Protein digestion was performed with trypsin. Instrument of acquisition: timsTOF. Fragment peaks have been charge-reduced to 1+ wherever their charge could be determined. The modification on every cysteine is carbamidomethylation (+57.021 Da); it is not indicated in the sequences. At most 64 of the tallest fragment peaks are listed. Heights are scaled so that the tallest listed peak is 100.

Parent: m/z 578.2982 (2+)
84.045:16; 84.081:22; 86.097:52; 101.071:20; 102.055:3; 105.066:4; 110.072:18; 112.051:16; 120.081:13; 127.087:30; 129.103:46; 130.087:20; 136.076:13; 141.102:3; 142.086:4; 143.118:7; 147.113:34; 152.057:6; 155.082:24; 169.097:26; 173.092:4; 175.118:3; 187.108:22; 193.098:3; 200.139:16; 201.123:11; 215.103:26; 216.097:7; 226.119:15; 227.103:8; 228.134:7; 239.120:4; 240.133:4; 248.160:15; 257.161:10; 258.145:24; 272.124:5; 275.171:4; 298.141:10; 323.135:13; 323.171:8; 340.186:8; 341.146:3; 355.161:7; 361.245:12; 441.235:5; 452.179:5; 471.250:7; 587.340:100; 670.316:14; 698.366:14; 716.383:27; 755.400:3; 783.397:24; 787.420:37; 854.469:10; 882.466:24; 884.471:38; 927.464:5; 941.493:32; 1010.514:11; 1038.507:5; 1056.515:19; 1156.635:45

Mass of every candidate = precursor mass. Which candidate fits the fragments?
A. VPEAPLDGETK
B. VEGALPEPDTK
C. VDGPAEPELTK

Answer: C
The b and y ions that match come to 3 for A, 4 for B and 12 for C.

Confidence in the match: near certain
Labelled peaks:
147.113 → y1
248.160 → y2
361.245 → y3
587.340 → y5
716.383 → y6
787.420 → y7
884.471 → y8
941.493 → y9
471.250 → y9 2+
1056.515 → y10
215.103 → b2
272.124 → b3
129.103 → y1-H2O
130.087 → y1-NH3
698.366 → y6-H2O
1038.507 → y10-H2O
187.108 → a2
127.087 → internal-GP-CO
141.102 → internal-PA-CO
155.082 → internal-GP
169.097 → internal-PA
226.119 → internal-GPA
227.103 → internal-EP
298.141 → internal-PAE
340.186 → internal-PEL
341.146 → internal-DGPA
355.161 → internal-GPAE
441.235 → internal-PELT
84.045 → E-H2O immonium
84.081 → K-NH3 immonium
86.097 → L/I immonium
102.055 → E immonium